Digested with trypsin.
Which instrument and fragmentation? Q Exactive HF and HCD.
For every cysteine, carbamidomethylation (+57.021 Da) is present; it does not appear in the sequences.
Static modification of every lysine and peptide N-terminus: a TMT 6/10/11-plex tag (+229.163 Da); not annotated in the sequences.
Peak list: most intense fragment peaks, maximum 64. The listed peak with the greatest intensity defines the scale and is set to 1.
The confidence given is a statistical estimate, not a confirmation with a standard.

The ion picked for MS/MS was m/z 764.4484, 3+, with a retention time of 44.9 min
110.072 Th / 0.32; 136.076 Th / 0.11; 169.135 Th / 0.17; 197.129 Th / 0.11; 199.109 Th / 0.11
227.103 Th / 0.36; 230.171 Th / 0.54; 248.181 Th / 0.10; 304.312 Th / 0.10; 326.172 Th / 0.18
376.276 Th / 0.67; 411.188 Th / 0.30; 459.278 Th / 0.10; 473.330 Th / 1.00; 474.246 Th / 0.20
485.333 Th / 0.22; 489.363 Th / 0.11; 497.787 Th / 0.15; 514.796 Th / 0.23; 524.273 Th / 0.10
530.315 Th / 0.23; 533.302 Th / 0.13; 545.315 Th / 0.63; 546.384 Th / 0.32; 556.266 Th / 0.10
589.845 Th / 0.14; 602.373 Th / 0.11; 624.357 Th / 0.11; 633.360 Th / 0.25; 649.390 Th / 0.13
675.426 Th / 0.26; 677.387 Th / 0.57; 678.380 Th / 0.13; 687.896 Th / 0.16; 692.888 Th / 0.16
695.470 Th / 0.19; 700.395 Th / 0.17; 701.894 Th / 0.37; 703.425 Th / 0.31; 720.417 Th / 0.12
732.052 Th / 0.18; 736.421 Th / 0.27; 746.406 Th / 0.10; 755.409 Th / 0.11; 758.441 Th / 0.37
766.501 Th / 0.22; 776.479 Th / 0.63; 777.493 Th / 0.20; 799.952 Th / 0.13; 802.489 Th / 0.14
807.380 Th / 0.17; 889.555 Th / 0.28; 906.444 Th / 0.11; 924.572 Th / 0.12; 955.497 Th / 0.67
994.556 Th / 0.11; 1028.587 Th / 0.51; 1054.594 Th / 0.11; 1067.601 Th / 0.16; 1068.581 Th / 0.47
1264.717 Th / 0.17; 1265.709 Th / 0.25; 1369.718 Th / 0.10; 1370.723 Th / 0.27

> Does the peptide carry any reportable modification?
The answer is no.

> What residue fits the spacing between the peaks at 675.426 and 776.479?
The gap equals 101.053 and corresponds to threonine (T), which has a residue mass of 101.048.

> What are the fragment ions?
376.276 = y(1), 489.363 = y(2), 546.384 = y(3), 675.426 = y(4), 776.479 = y(5), 889.555 = y(6), 649.390 = y(10) 2+, 994.556 = b(4), 497.787 = b(4) 2+, 533.302 = b(5) 2+, 589.845 = b(6) 2+, 1265.709 = b(7), 633.360 = b(7) 2+, 701.894 = b(8) 2+, 758.441 = b(9) 2+, 624.357 = b(7)-H2O 2+, 692.888 = b(8)-H2O 2+, 799.952 = b(10)-H2O 2+, 110.072 = imm(H), 136.076 = imm(Y), 230.171 = whole tag

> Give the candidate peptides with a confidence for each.
1) KYEDAISHLTEGLK - 0.99

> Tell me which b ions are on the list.
b4, b5, b6, b7, b8 and b9.

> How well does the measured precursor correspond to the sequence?
The error is +4.0 ppm, given a calculated m/z of 764.4453.

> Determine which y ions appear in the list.
y1, y2, y3, y4, y5, y6 and y10.